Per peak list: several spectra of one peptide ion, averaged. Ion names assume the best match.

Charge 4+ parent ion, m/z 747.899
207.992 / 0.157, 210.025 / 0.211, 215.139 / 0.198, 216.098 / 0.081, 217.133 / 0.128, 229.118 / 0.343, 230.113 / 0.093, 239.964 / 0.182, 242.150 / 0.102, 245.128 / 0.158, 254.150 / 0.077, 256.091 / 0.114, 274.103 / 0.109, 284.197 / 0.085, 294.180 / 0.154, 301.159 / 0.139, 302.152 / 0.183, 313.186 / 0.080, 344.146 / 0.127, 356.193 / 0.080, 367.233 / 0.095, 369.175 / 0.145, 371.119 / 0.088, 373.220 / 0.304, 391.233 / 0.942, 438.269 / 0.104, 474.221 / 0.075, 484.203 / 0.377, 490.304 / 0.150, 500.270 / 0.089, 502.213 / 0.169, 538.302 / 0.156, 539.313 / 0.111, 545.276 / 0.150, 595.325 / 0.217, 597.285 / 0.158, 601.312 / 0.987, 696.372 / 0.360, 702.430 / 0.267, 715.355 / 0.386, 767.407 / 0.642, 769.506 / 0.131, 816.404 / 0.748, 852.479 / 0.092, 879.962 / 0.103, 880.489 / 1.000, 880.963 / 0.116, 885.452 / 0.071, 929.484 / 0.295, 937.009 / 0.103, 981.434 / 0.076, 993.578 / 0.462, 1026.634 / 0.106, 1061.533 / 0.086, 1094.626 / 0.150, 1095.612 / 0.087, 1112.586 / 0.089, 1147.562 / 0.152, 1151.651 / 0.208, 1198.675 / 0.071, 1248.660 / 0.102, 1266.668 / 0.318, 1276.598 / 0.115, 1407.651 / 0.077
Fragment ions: 242.150 (b2), 284.197 (internal-AVI), 301.159 (y5++), 356.193 (b3), 373.220 (y3), 601.312 (y5), 715.355 (y6), 816.404 (y7), 929.484 (y8), 1147.562 (y10), 1276.598 (y11), 1407.651 (y12)
Assignment: QLNRAVITAT(+238.23)QM(+15.99)MESMITNPMPTR (confidence 0.65); QLNRAVITAT(+238.23)QMM(+15.99)ESMITNPMPTR (confidence 0.25)
Source protein: Pyruvate kinase II (pykA, P21599); Species: Escherichia coli

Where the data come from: Sample: Escherichia coli. Tandem mass spectra were obtained by HCD.